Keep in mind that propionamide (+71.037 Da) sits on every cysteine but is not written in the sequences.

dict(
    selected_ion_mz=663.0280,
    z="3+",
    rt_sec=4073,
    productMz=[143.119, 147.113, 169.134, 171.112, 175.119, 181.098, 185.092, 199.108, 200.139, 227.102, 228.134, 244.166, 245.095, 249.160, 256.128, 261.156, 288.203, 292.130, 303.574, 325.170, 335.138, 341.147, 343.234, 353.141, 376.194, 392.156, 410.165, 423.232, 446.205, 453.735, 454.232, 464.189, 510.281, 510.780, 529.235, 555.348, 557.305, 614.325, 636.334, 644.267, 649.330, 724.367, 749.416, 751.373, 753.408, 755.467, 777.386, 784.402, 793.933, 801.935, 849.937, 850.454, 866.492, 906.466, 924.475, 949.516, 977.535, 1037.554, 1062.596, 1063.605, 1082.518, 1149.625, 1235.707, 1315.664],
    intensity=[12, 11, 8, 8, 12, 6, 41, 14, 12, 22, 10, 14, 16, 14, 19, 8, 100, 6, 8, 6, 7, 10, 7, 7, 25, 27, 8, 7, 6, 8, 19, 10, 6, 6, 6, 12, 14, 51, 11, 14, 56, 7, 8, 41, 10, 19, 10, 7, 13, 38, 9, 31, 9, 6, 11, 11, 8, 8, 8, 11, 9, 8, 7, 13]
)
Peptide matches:
#1 KVVVEPVGPTGFQPETFR, 90%
Mods: none
Chemical formula: C92H143N23O26
Mass error: +2.4 ppm
Intensity explained: 15%
Cleavages seen: 7 of 17
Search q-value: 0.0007
From protein: Large ribosomal subunit protein mL37 (MRPL37, A4FUC0)
Measured neutral mass: 1986.062 Da
Order taken from the database: K1-E5, P6-P9, T10-G11, P14-E15, T16-F17
Fragment annotation: 175.119 -> y(1); 325.170 -> y(5)++; 423.232 -> y(3); 453.735 -> y(7)-H2O++; 555.348 -> b(5); 649.330 -> y(5); 777.386 -> y(6); 924.475 -> y(7); 1063.605 -> b(11); 1082.518 -> y(9)

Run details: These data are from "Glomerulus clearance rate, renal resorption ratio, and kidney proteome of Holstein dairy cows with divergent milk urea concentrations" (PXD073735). Sample from Bos taurus. Sample details: strain: German Holstein; material: kidney cortex and medulla; medium: total mixed ration, 15% crude protein. The peptides come from proteins digested with trypsin. For these measurements the instrument was Q Exactive HF.